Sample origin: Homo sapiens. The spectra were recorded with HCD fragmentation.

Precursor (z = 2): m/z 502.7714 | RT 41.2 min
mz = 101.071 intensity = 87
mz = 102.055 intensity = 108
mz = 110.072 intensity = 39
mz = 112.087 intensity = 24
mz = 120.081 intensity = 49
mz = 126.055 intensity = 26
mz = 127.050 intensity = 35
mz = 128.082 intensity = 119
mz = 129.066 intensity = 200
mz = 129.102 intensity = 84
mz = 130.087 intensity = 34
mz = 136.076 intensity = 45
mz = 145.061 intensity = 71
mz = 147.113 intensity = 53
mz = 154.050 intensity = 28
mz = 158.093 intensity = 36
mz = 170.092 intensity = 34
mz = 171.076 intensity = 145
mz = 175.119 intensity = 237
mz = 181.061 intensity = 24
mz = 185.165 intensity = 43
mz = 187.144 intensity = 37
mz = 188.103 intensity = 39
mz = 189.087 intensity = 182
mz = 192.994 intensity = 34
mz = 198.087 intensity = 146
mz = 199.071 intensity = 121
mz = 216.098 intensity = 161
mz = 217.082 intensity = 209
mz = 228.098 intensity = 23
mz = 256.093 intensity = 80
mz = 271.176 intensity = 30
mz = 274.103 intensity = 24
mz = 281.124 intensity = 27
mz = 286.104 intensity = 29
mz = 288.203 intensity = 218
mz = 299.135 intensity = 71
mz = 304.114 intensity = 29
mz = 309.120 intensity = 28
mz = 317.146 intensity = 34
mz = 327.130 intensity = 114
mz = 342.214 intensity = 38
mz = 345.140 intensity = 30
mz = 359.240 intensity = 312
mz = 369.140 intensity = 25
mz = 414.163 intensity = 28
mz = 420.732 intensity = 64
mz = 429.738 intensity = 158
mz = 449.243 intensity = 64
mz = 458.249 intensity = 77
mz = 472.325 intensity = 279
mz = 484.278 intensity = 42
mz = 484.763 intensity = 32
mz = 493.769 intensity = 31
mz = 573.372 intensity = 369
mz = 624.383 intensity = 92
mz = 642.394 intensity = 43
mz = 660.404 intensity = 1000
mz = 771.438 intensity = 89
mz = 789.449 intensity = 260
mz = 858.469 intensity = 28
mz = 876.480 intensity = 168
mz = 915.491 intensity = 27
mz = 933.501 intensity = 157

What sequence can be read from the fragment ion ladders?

In neutral form, the 2+ precursor at m/z 502.7714 has a mass of 1003.528 Da.

y ions: C-terminus first, starting mass water plus a proton (19.018):
y1 175.119: +156.101 = R
y2 288.203: +113.084 = L/I
y3 359.240: +71.037 = A
y4 472.325: +113.085 = L/I
y5 573.372: +101.047 = T
y6 660.404: +87.032 = S
y7 789.449: +129.045 = E
y8 876.480: +87.031 = S
y9 933.501: +57.021 = G
Mass difference, last y ion to MH+: 71.03 = A

Series: b; read from: N-terminus; start: a proton (1.007):
b 129.066: +128.059 = a gap that fits Q, or A + G (order open)
b 216.098: +87.032 = S
b 345.140: +129.042 = E

The sequence assigned to this spectrum is AGSESTLALR, and its computed mass is 1003.530 Da. These steps cannot tell L from I.

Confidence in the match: 0.99
What each peak is:
175.119  y1
288.203  y2
359.240  y3
472.325  y4
573.372  y5
660.404  y6
789.449  y7
876.480  y8
933.501  y9
129.066  b2
216.098  b3
345.140  b4
158.093  y1-NH3
271.176  y2-NH3
342.214  y3-NH3
642.394  y6-H2O
771.438  y7-H2O
858.469  y8-H2O
429.738  y8-H2O(2+)
915.491  y9-H2O
458.249  y9-H2O(2+)
198.087  b3-H2O
327.130  b4-H2O
414.163  b5-H2O
101.071  a2
188.103  a3
317.146  a4
493.769  prec-H2O(2+)
127.050  int GS-H2O
145.061  int GS
171.076  int ST-H2O
189.087  int ST
199.071  int SE-H2O
217.082  int SE
256.093  int GSE-H2O
274.103  int GSE
286.104  int SES-H2O
304.114  int SES
102.055  Imm-E
112.087  Imm-R-NH3